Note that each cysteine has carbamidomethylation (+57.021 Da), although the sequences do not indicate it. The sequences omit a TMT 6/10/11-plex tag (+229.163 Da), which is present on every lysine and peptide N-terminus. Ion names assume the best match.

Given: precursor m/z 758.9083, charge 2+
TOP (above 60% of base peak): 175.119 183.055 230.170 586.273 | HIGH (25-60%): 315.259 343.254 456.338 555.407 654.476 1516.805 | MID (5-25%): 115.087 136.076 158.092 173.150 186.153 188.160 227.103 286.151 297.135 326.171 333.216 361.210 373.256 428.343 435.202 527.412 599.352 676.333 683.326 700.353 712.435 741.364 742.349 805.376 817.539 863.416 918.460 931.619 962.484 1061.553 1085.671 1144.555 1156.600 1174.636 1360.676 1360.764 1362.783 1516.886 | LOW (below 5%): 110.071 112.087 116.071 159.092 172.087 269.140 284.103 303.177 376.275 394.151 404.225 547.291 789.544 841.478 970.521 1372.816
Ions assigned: 112.09: R-NH3 immonium, 158.09: y1-NH3, 159.09: W immonium, 175.12: y1, 230.17: cleaved tag, 326.17: int PEV, 333.22: a1, 361.21: b1, 373.26: y3, 547.29: b2, 599.35: y5, 676.33: b3, 712.44: y6, 805.38: b4, 841.48: y7, 918.46: b5, 970.52: y8, 1144.56: b7, 1156.60: y9, 1516.81: precursor
Potential peptides:
  MWEELPEVVR (confidence 0.99)
Molecular formula: C66[13C]4H110N15[15N]O19S; Species: Homo sapiens; Observed mass: 1515.802 Da; Order taken from the database: P6-E7

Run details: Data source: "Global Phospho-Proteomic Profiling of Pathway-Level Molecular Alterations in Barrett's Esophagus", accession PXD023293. The sample originates from Homo sapiens. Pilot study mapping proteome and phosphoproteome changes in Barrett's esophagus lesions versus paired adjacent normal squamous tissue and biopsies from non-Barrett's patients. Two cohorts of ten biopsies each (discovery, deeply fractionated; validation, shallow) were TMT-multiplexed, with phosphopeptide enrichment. The sample: material: esophageal biopsy; multiplexed: Barrett's esophagus, paired adjacent normal and non-Barrett's control biopsies. Proteolysis: trypsin. Spectrometer: Q Exactive HF-X. Fragments with a clear isotope pattern were recalculated as singly charged ions.